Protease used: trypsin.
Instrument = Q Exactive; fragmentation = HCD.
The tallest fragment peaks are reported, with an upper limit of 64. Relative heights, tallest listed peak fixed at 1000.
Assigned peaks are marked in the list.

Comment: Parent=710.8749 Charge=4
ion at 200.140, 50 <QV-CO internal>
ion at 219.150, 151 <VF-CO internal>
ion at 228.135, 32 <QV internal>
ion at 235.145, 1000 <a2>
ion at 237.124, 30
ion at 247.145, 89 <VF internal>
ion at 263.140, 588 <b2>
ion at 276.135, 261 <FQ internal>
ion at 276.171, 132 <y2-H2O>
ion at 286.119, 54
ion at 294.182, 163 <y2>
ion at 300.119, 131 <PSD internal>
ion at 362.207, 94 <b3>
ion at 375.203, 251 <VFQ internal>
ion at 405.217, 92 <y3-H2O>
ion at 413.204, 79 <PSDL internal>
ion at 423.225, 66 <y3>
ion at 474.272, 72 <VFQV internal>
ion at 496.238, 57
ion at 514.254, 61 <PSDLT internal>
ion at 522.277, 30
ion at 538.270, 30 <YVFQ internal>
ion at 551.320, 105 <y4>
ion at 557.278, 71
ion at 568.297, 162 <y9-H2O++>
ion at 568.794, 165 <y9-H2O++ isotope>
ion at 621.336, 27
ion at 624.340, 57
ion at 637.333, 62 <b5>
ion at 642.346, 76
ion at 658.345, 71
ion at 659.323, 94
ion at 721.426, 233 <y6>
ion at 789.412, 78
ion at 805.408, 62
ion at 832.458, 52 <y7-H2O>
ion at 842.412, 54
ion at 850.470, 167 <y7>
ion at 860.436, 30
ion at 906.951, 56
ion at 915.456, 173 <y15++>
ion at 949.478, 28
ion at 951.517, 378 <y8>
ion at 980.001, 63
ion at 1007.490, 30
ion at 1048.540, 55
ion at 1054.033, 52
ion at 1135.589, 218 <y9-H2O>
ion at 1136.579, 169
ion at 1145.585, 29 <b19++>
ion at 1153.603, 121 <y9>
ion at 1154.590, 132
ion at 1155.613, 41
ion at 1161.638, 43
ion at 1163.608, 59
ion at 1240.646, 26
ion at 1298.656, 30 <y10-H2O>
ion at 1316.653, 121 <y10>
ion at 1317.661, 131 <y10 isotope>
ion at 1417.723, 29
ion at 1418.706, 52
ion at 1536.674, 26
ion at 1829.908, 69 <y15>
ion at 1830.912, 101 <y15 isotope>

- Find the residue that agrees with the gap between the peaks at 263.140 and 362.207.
  With a residue mass of 99.068, valine (V) matches the gap of 99.067.

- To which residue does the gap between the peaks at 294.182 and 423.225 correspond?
  The separation is 129.043, consistent with glutamate (E) at residue mass 129.043.

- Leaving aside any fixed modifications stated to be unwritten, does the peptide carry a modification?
  Yes. Modification(s): oxidation on W15.

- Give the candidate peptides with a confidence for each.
  VYVFQVFKPSDLTYW[Oxidation]TEGLKEFK
How sure: probable
Could also be: n/a

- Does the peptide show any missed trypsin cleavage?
  1 (after K20).

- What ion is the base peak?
  m/z 235.145 represents a2, namely the first 2 residues (VY), charge 1+, minus CO.

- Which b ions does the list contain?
  b2, b3, b5 and b19.

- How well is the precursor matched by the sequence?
  The theoretical m/z is 710.8691, which gives an error of +8.2 ppm.